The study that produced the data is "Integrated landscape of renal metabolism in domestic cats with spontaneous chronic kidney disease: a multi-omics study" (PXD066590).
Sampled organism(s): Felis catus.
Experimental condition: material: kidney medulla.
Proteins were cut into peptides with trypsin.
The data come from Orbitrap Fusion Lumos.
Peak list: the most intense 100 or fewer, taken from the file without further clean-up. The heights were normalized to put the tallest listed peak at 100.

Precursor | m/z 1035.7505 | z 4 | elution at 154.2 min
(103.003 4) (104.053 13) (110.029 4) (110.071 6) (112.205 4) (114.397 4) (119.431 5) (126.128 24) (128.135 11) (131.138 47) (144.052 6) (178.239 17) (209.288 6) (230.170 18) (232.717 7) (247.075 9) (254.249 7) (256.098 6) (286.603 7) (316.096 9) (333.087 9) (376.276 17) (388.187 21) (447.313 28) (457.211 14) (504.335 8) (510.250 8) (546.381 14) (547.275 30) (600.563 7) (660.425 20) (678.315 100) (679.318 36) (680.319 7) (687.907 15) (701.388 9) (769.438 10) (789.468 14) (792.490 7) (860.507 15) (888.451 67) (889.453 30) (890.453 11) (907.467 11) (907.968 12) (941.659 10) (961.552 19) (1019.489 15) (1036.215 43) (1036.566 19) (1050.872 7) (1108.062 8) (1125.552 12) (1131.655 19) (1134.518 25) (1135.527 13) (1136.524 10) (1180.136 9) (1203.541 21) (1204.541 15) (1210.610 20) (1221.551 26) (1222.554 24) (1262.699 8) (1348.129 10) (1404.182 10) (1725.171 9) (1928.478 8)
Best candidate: (+229.16)-MGEMPLMDSILC(+57.02)DGLTDAFHNYHMGITAENVAK(+229.16) [99%]
Molecular formula: C173[13C]8H285N43[15N]2O55S5
Monoisotopic mass: 4138.9700 Da
Explained intensity: 69%
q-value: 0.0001
Source protein: Acetyl-CoA acetyltransferase 2 (HMGCLL1, A0ABI7Z4M2)
Location: 256-288
Protein's organism: Felis catus
Observed mass: 4138.973 Da
Order not shown by the fragments: M1-E3, P5-L6, I10-F19, H20-H23, G25-I26
Peak annotations: [(376.276, "y1"), (447.313, "y2"), (546.381, "y3"), (660.425, "y4"), (789.468, "y5"), (860.507, "y6"), (961.552, "y7"), (1131.655, "y9"), (1262.699, "y10"), (907.467, "y14++"), (547.275, "b3"), (678.315, "b4"), (888.451, "b6"), (1019.489, "b7"), (1134.518, "b8"), (1221.551, "b9"), (1203.541, "b9-H2O"), (247.075, "int(MD)"), (333.087, "int(C(+57.02)DG)"), (457.211, "int(PLMD)"), (104.053, "immonium M"), (110.071, "immonium H"), (230.170, "tag ion"), (126.128, "tag reporter"), (128.135, "tag reporter"), (131.138, "tag reporter"), (679.318, "b4 isotope"), (680.319, "b4 2nd isotope"), (889.453, "b6 isotope"), (890.453, "b6 2nd isotope"), (907.968, "y14++ isotope"), (1135.527, "b8 isotope"), (1136.524, "b8 2nd isotope"), (1204.541, "b9-H2O isotope"), (1222.554, "b9 isotope")]